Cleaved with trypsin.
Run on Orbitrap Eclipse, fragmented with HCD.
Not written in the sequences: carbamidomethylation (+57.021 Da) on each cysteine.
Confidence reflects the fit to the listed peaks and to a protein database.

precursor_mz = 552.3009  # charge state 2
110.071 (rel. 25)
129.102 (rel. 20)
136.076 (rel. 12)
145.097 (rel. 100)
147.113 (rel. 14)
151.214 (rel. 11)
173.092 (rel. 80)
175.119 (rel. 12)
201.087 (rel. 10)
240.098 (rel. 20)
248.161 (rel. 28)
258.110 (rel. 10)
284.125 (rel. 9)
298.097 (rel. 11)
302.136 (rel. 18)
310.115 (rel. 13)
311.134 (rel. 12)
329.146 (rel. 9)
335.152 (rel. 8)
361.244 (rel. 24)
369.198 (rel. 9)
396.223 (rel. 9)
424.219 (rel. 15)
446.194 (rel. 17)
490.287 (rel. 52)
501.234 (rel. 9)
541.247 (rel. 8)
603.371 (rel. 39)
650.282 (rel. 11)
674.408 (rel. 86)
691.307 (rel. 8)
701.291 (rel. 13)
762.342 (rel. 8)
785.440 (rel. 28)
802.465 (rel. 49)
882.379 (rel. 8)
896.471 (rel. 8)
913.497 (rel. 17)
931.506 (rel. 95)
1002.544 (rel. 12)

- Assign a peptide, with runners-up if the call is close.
  #1 TAEQAIEITK: 0.99

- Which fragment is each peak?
  129.102 = y(1)-18, 145.097 = a(2), 147.113 = y(1), 173.092 = b(2), 201.087 = internal AE, 240.098 = internal EQ-18, 248.161 = y(2), 258.110 = internal EQ, 284.125 = b(3)-18, 302.136 = b(3), 311.134 = internal AEQ-18, 329.146 = internal AEQ, 361.244 = y(3), 490.287 = y(4), 501.234 = b(5), 603.371 = y(5), 674.408 = y(6), 785.440 = y(7)-17, 802.465 = y(7), 913.497 = y(8)-18, 931.506 = y(8), 1002.544 = y(9)